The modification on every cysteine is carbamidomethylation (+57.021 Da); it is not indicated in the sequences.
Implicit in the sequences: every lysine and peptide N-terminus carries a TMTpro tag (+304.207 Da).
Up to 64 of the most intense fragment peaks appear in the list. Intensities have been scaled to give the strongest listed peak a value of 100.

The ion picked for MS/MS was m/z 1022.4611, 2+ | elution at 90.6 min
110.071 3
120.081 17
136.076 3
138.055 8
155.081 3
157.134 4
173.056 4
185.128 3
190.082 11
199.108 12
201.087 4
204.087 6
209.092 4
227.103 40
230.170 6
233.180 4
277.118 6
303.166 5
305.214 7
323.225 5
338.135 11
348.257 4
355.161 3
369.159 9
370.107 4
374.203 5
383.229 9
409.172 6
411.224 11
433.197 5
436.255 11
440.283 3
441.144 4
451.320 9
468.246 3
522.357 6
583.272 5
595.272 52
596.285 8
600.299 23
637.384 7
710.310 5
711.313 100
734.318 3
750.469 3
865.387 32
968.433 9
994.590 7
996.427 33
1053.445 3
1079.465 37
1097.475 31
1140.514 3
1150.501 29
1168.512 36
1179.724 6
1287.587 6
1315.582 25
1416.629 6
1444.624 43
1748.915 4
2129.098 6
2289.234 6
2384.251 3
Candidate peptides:
1. MCDPGMTAFEPEALGN: 0.99
Formula: C80[13C]7H135N19[15N]2O29S3; Mass error: +0.2 ppm; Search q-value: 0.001; Taxon: Rattus norvegicus; Measured neutral mass: 2042.908 Da; Termini: one end was not made by the enzyme
Fragment matches:
190.082: y_2 +GN
303.166: y_3 +L
374.203: y_4 +A
600.299: y_6 +PE
436.255: b_1 +M
596.285: b_2 +C
711.313: b_3 +D
865.387: b_5 +PG
996.427: b_6 +M
1097.475: b_7 +T
1168.512: b_8 +A
1315.582: b_9 +F
1444.624: b_10 +E
173.056: y_2-17
583.272: y_6-17
1079.465: b_7-18
1150.501: b_8-18
968.433: a_6
1140.514: a_8
1287.587: a_9
1416.629: a_10
155.081: internal PG
157.134: internal AL-28
185.128: internal AL
199.108: internal EP-28
201.087: internal EA
209.092: internal EP-18
227.103: internal EP
277.118: internal FE
411.224: internal PEAL
468.246: internal PEALG
120.081: imm. F
305.214: cleaved tag

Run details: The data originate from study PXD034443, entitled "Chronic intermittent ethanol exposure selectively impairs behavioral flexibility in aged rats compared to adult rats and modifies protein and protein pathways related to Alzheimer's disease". The sample was sourced from Rattus norvegicus. Sample conditions: material: hippocampus; time: aged (70 weeks old at start); tmt mix: ethanol gavage and water gavage rats; fraction: 15. The proteins had been digested by trypsin. Tandem mass spectra were obtained on Q Exactive HF.